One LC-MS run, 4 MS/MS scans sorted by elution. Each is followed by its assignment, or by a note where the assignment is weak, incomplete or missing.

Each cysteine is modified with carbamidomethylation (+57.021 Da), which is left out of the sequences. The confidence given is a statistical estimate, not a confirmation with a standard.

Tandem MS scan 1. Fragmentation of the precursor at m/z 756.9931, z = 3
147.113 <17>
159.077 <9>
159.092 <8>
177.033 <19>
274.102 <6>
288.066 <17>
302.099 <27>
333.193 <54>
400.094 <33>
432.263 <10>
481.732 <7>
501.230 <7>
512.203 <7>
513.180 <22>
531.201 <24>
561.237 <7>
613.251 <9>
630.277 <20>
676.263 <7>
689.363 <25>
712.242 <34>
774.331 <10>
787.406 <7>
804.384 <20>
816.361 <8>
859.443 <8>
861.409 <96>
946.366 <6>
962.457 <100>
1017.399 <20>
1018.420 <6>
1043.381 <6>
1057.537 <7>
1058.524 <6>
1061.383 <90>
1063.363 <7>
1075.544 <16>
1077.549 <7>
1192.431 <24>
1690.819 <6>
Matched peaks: 147.113 = y1 | 159.077 = int. TG | 159.092 = imm W | 274.102 = int. TGD | 302.099 = int. DAD | 333.193 = y2 | 432.263 = y3 | 481.732 = y8++ | 689.363 = y5 | 804.384 = y6 | 861.409 = y7 | 962.457 = y8 | 1057.537 = y9-H2O | 1058.524 = y9-NH3 | 1075.544 = y9
Peptide call: CQ(deam)TQDKDADMLTGDEQVWK
Match confidence: uncertain, 50%
Competing matches: CQTQ(deam)DKDADMLTGDEQVWK [outside chance, 30%]; CQTQDKDADMLTGDEQVWK with an M+1 precursor [outside chance, 5%]
Observed mass: 2267.957 Da

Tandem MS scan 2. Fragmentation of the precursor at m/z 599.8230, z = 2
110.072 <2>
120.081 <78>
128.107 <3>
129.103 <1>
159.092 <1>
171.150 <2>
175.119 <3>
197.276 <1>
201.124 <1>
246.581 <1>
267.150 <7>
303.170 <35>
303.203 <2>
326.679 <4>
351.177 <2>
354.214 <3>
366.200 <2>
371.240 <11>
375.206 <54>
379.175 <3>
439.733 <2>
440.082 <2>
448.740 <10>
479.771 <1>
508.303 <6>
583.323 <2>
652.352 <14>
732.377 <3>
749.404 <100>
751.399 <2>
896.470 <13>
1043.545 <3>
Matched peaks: 110.072 = imm H | 120.081 = imm F | 128.107 = a1 | 175.119 = y1 | 303.170 = b2 | 326.679 = y6++ | 354.214 = y3-NH3 | 366.200 = y7-H2O++ | 371.240 = y3 | 375.206 = y7++ | 379.175 = int. PGSH | 439.733 = y8-H2O++ | 448.740 = y8++ | 508.303 = y4 | 652.352 = y6 | 732.377 = y7-NH3 | 749.404 = y7 | 896.470 = y8 | 1043.545 = y9
Peptide call: (ac)-IFFPGSHPVR
Match confidence: secure, 99%
Modified residues: acetylation on the N-terminus
Theoretical neutral mass: 1197.6295 Da
Observed mass: 1197.631 Da

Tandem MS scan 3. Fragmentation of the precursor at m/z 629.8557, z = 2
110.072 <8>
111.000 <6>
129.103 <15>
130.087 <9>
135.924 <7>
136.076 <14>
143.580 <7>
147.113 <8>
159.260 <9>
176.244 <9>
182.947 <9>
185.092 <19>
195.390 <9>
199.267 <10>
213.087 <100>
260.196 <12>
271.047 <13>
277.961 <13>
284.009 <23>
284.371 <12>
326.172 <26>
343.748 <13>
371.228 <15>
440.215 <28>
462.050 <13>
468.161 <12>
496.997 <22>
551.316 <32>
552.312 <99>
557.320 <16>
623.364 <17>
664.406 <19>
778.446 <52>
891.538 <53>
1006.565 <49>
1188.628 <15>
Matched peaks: 129.103 = y1-H2O | 130.087 = y1-NH3 | 136.076 = imm Y | 147.113 = y1 | 185.092 = int. PD-CO | 213.087 = int. PD | 260.196 = y2 | 326.172 = int. PDI | 371.228 = y3-NH3 | 440.215 = int. PDIN | 551.316 = y4 | 552.312 = y9++ | 664.406 = y5 | 778.446 = y6 | 891.538 = y7 | 1006.565 = y8
Peptide call: (ac)-LPDINIYQLK
Match confidence: secure, 99%
Modified residues: acetylation on the N-terminus
Theoretical neutral mass: 1257.6969 Da
Observed mass: 1257.697 Da

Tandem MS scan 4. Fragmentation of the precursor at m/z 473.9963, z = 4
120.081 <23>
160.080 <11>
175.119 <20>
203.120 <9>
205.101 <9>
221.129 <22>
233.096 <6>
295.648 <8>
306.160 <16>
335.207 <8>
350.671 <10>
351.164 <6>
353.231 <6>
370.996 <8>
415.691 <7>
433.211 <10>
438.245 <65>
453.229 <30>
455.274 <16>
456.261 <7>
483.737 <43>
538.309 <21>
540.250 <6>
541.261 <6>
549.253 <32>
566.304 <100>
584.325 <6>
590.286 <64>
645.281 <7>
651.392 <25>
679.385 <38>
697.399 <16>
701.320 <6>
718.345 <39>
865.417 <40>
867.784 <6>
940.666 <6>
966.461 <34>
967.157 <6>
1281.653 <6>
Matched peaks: 120.081 = imm F | 175.119 = y1 | 205.101 = int. MT-CO | 233.096 = int. MT | 295.648 = y4++ | 306.160 = y2 | 351.164 = y5-NH3++ | 433.211 = y6++ | 438.245 = b4-H2O | 453.229 = y3 | 455.274 = int. GLRQ | 456.261 = b4 | 483.737 = y7++ | 540.250 = y8-H2O++ | 549.253 = y8++ | 566.304 = b5-H2O | 590.286 = y4 | 679.385 = b6-H2O | 697.399 = b6 | 701.320 = y5-NH3 | 718.345 = y5 | 865.417 = y6 | 966.461 = y7
Peptide call: EGLRQLVMTFQHFMR
Match confidence: secure, 99%
Modified residues: none
Theoretical neutral mass: 1891.9549 Da
Observed mass: 1891.956 Da

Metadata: Sample from Homo sapiens. The digest was prepared with trypsin. Ions fragmented via HCD.